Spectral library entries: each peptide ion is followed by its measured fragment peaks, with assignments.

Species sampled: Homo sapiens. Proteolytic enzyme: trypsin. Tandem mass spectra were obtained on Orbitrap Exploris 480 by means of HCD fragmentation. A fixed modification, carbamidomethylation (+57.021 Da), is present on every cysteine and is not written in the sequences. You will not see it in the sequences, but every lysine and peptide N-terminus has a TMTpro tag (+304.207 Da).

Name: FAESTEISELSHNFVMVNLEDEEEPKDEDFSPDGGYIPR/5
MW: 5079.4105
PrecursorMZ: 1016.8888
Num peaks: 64
110.071 13 Imm-H
111.001 5
120.081 14 Imm-F
175.119 7 y1
200.139 8 internal NL-CO
203.121 5 internal VM-CO
213.087 5 internal PD
214.119 6 internal VN
217.082 4 internal ES
228.134 6 internal NL
230.170 10
231.116 4 internal VM
241.082 4 internal EE-H2O
245.077 8 internal ED
255.145 6 y2-NH3
259.092 5 internal EE
272.172 23 y2
305.214 4 intact tag
345.159 5 internal MVN
374.119 4 internal EDE
385.256 5 y3
437.724 12 y8++
445.232 5
452.283 7 b1
476.240 6
523.319 5 b2
541.787 4
645.389 5 internal PKD
652.362 8 b3
662.362 43 y6
739.395 4 b4
777.389 12 y7
804.414 4
809.407 7 b12-H2O++
818.413 9 b12++
861.435 4
874.441 35 y8
875.436 53 b13++
889.457 8 internal PKDED
934.970 11
940.462 4 b14-NH3++
948.968 53 b14++
961.473 11 y9
969.485 15 b6
984.505 8
989.994 8 b15-NH3++
998.502 59 b15++
999.002 100 y15++
1055.018 5 b16-H2O++
1063.521 7 y16++
1064.023 37 b16++
1082.570 8 b7
1108.542 13 y10
1113.558 9 b17++
1123.559 4
1128.043 6 y17++
1170.580 11 b18++
1223.570 5 y11
1250.079 7 y19++
1298.645 6 b9
1314.598 5 y20++
1352.613 5 y12
1411.729 7 b10
1498.759 7 b11
Confidence: confident, 99%

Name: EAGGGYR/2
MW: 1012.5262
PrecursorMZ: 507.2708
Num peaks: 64
110.071 11
112.051 6
112.087 16 Imm-R-NH3
115.087 6
116.071 10
136.062 25
136.076 20 Imm-Y
152.057 37
155.081 4
157.108 3 y1-H2O
158.092 24 y1-NH3
173.150 3
175.119 100 y1
181.097 5
195.113 4
207.643 3
209.092 4
227.103 4
230.170 21
248.194 3
258.659 11
276.216 3
305.215 10 intact tag
321.156 3 y2-NH3
324.155 3
341.182 4
361.195 3
362.236 7
378.177 7 y3-NH3
384.188 5
401.214 4
406.263 14 a1
419.258 62
420.994 3
421.207 4
434.257 7 b1
438.234 12
465.244 4
481.241 17
498.266 4 precursor-H2O++
516.310 3
535.288 7
563.256 3 y6-NH3
578.293 13
580.284 16 y6
595.320 13
619.335 3 b4
635.315 5
652.342 6
676.360 9 b5
684.343 4
709.362 3
784.406 7
806.454 4
839.366 4
840.419 8
841.385 7
841.425 14
856.400 15
856.444 24
857.446 41
858.360 4
858.449 90
887.446 4
Confidence: probable, 95%